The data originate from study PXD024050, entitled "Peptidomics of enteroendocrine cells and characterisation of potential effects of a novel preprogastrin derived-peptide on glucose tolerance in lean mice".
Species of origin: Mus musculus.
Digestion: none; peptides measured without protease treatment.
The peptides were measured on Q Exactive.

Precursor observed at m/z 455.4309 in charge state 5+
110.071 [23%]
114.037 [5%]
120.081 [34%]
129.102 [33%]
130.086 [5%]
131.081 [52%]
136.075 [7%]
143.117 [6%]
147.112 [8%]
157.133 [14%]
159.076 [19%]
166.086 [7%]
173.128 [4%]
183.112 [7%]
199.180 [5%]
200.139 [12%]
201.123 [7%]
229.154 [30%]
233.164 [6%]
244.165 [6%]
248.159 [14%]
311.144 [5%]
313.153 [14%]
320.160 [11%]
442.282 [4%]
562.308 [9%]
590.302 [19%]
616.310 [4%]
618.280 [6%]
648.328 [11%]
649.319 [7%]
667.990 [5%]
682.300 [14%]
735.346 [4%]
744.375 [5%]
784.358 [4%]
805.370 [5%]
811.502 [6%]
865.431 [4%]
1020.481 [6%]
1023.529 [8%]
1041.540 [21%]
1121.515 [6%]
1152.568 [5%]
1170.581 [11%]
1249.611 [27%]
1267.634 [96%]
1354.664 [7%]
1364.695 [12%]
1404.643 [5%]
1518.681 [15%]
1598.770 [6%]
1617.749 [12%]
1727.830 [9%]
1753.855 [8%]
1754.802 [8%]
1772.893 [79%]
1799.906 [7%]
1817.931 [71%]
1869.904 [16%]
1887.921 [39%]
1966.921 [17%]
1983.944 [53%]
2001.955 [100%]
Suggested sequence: SALNFRETSPEQRGSEVHTK
Estimated confidence: 0.90
Theoretical neutral mass: 2272.1196 Da
Precursor error: -0.7 ppm
Intensity explained: 54%
Bond coverage: 9 of 19
Source protein: Desmin (Des, P31001)
Neutral mass: 2272.118 Da
Fragment annotation:
mz,ion
110.071,immonium H
120.081,immonium F
129.102,y1-H2O
130.086,y1-NH3
131.081,a2
147.112,y1
159.076,b2
244.165,a3
248.159,y2
667.990,y17 3+
1023.529,y9-H2O
1041.540,y9
1152.568,y10-H2O
1170.581,y10
1249.611,y11-H2O
1267.634,y11
1354.664,y12
1869.904,y16-H2O
1887.921,y16
1983.944,y17-H2O
2001.955,y17